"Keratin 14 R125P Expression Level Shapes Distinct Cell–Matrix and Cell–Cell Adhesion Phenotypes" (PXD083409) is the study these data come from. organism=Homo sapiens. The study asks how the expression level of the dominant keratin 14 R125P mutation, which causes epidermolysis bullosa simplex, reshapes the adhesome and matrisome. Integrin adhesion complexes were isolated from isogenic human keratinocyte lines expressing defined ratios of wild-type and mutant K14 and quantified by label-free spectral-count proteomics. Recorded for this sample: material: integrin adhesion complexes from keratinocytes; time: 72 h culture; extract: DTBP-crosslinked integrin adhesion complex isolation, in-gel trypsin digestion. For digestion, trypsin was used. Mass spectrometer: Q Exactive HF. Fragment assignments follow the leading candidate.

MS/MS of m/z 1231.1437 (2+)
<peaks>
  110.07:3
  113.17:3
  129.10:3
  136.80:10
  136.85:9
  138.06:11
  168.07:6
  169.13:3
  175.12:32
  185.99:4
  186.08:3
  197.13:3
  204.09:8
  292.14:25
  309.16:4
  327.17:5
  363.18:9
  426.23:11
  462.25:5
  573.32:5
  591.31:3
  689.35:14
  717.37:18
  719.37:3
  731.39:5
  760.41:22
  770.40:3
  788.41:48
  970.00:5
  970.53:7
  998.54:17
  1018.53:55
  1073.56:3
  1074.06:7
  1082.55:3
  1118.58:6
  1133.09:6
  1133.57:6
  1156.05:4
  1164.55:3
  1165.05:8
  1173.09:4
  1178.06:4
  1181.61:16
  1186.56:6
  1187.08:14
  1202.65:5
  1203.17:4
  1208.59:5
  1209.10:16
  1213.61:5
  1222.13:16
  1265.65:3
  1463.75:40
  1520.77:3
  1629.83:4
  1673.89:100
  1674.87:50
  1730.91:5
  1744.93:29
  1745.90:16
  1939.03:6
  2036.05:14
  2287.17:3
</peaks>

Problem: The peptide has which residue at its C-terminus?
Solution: R, arginine.

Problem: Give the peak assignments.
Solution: 175.12: y1; 591.31: y5; 719.37: y6; 1118.58: y10; 1265.65: y11; 1463.75: y13; 1673.89: y15; 1744.93: y16; 970.00: y17²⁺; 2036.05: y18; 1018.53: y18²⁺; 1082.55: y19²⁺; 1133.09: y20²⁺; 1181.61: y21²⁺; 197.13: b2; 426.23: b4; 717.37: b6; 788.41: b7; 998.54: b9; 1629.83: b15; 2287.17: b21; 1073.56: y19-H2O²⁺; 1173.09: y21-NH3²⁺; 770.40: b7-H2O; 169.13: a2; 760.41: a7; 1222.13: p-H2O²⁺; 292.14: int. PH[+57.0215]; 327.17: int. PTQ; 363.18: int. PH[+57.0215]A; 573.32: int. PH[+57.0215]API; 110.07: imm(H); 1074.06: y19-H2O²⁺ 13C

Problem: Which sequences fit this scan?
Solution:
#1 VPTQPH[+57.0215]APIPTFGQTIQTTVDR (highly likely)

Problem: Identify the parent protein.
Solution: Laminin subunit alpha-3 (LAMA3, Q16787), residues 2611 to 2632.

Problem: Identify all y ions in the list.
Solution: y1, y5, y6, y10, y11, y13, y15, y16, y17, y18, y19, y20 and y21.

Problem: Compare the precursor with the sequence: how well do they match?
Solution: The calculated m/z is 1231.1453, so the error is -1.3 ppm.